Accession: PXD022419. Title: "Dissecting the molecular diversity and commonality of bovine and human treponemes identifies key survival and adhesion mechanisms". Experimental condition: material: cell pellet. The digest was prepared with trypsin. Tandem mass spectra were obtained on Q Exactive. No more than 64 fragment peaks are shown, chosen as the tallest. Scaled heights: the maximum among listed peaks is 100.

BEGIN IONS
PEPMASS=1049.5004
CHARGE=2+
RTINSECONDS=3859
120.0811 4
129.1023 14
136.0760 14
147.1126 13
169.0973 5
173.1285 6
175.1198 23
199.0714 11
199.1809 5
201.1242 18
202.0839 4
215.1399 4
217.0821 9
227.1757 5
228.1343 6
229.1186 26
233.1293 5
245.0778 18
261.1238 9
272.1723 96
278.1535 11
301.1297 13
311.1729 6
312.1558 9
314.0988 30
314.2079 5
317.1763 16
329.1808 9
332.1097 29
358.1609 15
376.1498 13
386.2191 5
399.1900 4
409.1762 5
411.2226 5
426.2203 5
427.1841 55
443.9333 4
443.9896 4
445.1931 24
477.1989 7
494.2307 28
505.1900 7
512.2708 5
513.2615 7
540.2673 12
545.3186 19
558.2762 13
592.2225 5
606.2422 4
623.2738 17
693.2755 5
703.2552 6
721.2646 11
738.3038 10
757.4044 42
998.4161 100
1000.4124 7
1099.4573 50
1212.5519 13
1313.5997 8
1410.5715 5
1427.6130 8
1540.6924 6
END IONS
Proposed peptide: IDESLLNTITPYDESEMK
Confidence in the match: high, 99%
Chemical formula: C90H144N20O35S | Theoretical neutral mass: 2096.9824 Da | Error: +1.8 ppm | Cleavages seen: 14 of 17 | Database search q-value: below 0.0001 | Residues the ladder does not order: I1-D2, P11-Y12, S15-E16
Fragment matches: 129.1023 y1-H2O; 136.0760 Imm-Y; 147.1126 y1; 199.0714 internal ES-H2O; 199.1809 internal LL-CO; 201.1242 a2; 215.1399 internal TI; 217.0821 internal ES; 227.1757 internal LL; 228.1343 internal LN; 229.1186 b2; 245.0778 internal DE; 261.1238 y2-NH3; 278.1535 y2; 311.1729 internal LNT-H2O; 314.0988 internal DES-H2O; 314.2079 internal SLL; 329.1808 internal LNT; 332.1097 internal DES; 358.1609 b3; 376.1498 internal PYD; 427.1841 b4-H2O; 445.1931 b4; 477.1989 y4-NH3; 494.2307 y4; 505.1900 internal PYDE; 540.2673 b5-H2O; 558.2762 b5; 592.2225 internal PYDES; 606.2422 y5-NH3; 623.2738 y5; 721.2646 y6-NH3; 738.3038 y6; 998.4161 y8; 1099.4573 y9; 1212.5519 y10; 1313.5997 y11; 1427.6130 y12; 1540.6924 y13